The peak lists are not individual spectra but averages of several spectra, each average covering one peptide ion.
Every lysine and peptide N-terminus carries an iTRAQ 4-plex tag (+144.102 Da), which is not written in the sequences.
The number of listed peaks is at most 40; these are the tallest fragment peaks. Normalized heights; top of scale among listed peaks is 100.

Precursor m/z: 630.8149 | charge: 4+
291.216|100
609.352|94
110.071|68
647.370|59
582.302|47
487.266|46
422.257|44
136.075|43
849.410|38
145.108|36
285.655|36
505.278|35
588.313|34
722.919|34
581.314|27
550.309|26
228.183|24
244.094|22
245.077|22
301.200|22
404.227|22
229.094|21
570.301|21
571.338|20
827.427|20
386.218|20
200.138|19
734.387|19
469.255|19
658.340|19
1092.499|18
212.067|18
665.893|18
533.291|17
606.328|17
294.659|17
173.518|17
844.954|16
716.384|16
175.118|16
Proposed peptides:
* ASTTTQDENITKQS(+79.97)PQMK (good, 95%)
Molecular formula: C93[13C]9H175N27[15N]3O39PS
Fragment assignments:
291.22  y1
422.26  y2
647.37  y4
658.34  y8++
404.23  b3
505.28  b4
606.33  b5
734.39  b6
849.41  b7
1092.50  b9
533.29  y3-NH3
609.35  y8-H3PO4++
665.89  y9-H3PO4++
722.92  y10-H3PO4++
827.43  y11-H2O++
386.22  b3-H2O
487.27  b4-H2O
588.31  b5-H2O
244.09  internal QD
245.08  internal DE
145.11  tag ion

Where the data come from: This sample is of Plasmodium falciparum origin. Which fragmentation method? HCD.